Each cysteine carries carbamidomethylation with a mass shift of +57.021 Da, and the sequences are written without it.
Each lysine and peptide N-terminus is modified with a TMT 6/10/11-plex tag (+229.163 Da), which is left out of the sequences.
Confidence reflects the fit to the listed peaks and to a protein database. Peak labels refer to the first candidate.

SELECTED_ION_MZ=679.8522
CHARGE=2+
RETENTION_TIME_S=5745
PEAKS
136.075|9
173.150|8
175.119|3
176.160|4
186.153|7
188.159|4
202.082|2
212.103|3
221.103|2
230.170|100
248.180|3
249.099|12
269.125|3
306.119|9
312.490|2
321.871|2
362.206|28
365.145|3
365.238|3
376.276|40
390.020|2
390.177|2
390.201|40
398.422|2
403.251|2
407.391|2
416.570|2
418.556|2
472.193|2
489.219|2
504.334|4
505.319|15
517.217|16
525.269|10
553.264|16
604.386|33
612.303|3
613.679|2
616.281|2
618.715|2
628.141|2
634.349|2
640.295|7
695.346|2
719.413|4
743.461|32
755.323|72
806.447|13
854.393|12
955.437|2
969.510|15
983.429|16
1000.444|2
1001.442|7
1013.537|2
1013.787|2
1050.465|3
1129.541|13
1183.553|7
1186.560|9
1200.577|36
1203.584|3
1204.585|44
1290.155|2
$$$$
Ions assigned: [(376.276, "y1 +K"), (505.319, "y2 +E"), (604.386, "y3 +V"), (719.413, "y4 +D"), (806.447, "y5 +S"), (969.510, "y6 +Y"), (390.201, "b1 +C"), (553.264, "b2 +Y"), (640.295, "b3 +S"), (755.323, "b4 +D"), (854.393, "b5 +V"), (983.429, "b6 +E"), (362.206, "a1"), (525.269, "a2"), (612.303, "a3"), (955.437, "a6"), (136.075, "immonium Y"), (230.170, "whole tag")]
Best hit: CYSDVEK
Probability correct: 99%
Next best: none
PTMs: only the fixed ones; Chemical formula: C53[13C]8H97N11[15N]2O19S; Calculated monoisotopic mass: 1357.6953 Da; Error: -4.0 ppm; Intensity explained: 61%; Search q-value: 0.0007; From protein: Hemopexin (HPX, P02790); Position in protein: 435-441; Organism: Homo sapiens; Neutral mass: 1357.690 Da; Peptide ends: one end was not made by the enzyme; Stretches of unproven order: none

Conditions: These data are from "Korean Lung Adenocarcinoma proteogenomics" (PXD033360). Derived from Homo sapiens. For digestion, trypsin was used. Mass spectrometer: Q Exactive. Fragmentation method: HCD.